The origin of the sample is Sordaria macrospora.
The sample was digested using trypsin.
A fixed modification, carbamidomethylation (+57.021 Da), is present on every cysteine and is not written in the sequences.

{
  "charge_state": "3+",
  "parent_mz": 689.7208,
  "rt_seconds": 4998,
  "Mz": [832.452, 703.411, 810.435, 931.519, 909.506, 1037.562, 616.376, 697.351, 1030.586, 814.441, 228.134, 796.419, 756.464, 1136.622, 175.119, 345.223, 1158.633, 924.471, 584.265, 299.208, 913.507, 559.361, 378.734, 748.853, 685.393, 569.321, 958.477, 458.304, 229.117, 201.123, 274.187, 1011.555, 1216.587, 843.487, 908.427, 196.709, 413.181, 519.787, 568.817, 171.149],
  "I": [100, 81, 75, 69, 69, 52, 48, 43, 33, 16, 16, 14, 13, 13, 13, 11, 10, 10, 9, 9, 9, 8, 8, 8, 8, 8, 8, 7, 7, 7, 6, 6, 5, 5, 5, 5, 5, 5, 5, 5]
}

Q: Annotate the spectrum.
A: 175.119 y_1 +R; 274.187 y_2 +V; 345.223 y_3 +A; 458.304 y_4 +L; 559.361 y_5 +T; 616.376 y_6 +G; 703.411 y_7 +S; 832.452 y_8 +E; 931.519 y_9 +V; 1030.586 y_10 +V; 697.351 b_7; 810.435 b_8 +L; 909.506 b_9 +V; 1037.562 b_10 +Q; 1136.622 b_11 +V; 685.393 y_7-H2O; 814.441 y_8-H2O; 913.507 y_9-H2O; 201.123 int VE-CO; 228.134 int VQ; 229.117 int VE; 584.265 int PASQAE

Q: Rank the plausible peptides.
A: {"LPASQAELVQVVESGTLAVR": "almost certain"}

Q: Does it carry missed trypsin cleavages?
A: No missed sites.